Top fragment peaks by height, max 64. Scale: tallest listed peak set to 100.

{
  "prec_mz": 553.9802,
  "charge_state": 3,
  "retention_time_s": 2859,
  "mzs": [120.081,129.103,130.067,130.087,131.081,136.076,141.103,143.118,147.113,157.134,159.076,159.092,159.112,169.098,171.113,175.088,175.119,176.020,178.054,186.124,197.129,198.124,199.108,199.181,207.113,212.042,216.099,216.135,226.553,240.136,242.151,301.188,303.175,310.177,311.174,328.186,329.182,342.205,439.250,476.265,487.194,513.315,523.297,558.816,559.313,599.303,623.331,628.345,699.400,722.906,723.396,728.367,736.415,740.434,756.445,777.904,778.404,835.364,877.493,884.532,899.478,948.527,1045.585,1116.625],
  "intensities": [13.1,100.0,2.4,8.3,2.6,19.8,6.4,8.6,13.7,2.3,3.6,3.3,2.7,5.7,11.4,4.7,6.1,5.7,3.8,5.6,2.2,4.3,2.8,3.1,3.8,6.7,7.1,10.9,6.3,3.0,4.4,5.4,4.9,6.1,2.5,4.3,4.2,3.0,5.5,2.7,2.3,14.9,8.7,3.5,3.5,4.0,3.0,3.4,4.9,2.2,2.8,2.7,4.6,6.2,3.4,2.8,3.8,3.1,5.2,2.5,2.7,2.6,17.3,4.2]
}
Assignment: SKSAGLAPAHGLFLYK (confidence 0.99)
Chemical formula: C78H122N20O20
Precursor mass error: +2.6 ppm
Cleavages seen: 8 of 15
Protein's organism: Fervidobacterium pennivorans
Peaks accounted for:
| m/z | ion |
|---|---|
| 129.10 | y1-H2O |
| 136.08 | immonium Y |
| 1045.59 | y9 |
| 147.11 | y1 |
| 120.08 | immonium F |
| 216.14 | b2 |
| 523.30 | y9^2 |
| 130.09 | y1-NH3 |
| 216.10 | int SAG |
| 740.43 | y6 |
| 310.18 | y2 |
| 439.25 | y7^2 |
| 877.49 | y7 |
| 242.15 | int AGL |
| 198.12 | b2-H2O |
| 1116.63 | y10 |
| 329.18 | int SAGL |
| 207.11 | b5-H2O^2 |
| 559.31 | y10^2 M+1 |
| 558.82 | y10^2 |
| 240.14 | int APA |
| 623.33 | int PAHGLF |
| 199.11 | b2-NH3 |
| 476.27 | int PAHGL |
| 948.53 | y8 |
| 722.91 | y14^2 |

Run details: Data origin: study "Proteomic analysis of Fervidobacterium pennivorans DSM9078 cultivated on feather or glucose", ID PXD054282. The sample was obtained from Fervidobacterium pennivorans DSM 9078. Conditions of this sample: strain: DSM 9078; genome: CP003260. The digesting enzyme was trypsin. Instrument: Orbitrap Exploris 480.